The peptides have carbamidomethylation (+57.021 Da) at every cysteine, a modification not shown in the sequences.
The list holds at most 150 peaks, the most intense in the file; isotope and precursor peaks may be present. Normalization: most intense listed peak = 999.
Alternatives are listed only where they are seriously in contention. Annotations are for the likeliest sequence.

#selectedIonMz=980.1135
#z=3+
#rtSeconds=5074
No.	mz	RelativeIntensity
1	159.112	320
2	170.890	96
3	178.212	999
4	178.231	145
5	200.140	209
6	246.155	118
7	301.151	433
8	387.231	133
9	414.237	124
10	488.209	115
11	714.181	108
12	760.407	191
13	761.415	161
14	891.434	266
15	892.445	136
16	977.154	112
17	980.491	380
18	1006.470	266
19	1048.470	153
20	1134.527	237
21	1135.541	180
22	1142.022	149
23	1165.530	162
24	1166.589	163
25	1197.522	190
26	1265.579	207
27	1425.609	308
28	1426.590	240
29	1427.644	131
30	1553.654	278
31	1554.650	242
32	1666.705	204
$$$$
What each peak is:
* 246.155 = y2 +AR
* 760.407 = y6
* 891.434 = y7 +M
* 1006.470 = y8 +D
* 1134.527 = y9 +Q
* 1265.579 = y10 +M
* 1425.609 = y11 +C
* 1553.654 = y12 +Q
* 1048.470 = y17^2
* 301.151 = b3 +SVN
* 414.237 = b4 +L
* 159.112 = a2
* 761.415 = y6 isotope
* 892.445 = y7 isotope
* 1554.650 = y12 isotope
Hits:
- SVNLDQWTAEQIQCMQDMGNTK[GG]AR, high
Formula: C119H192N38O43S3; Precursor mass error: +0.6 ppm; Matched intensity: 48%; Cleavages seen: 11 of 23; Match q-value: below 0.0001; From protein: Stromal membrane-associated protein 1 (SMAP1, Q8IYB5); Protein's organism: Homo sapiens; Measured neutral mass: 2937.319 Da; Order not shown by the fragments: S1-N3, D5-W7, T8-I12, G19-K22, A23-R24

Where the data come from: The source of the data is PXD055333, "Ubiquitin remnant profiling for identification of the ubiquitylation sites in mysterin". The sample analysed here came from Homo sapiens. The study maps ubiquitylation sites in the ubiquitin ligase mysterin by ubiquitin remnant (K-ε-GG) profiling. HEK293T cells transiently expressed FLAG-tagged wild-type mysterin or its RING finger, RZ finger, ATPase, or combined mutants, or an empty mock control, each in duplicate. Conditions of this sample: strain: HEK293T; material: cells; genotype: mysterin RING finger and ATPase mutant (H4014N/K2426A/K2775A) overexpression; extract: K-ε-GG ubiquitin remnant peptide enrichment. Protein cleavage by trypsin. Spectra from Orbitrap Fusion Lumos, fragmentation method HCD.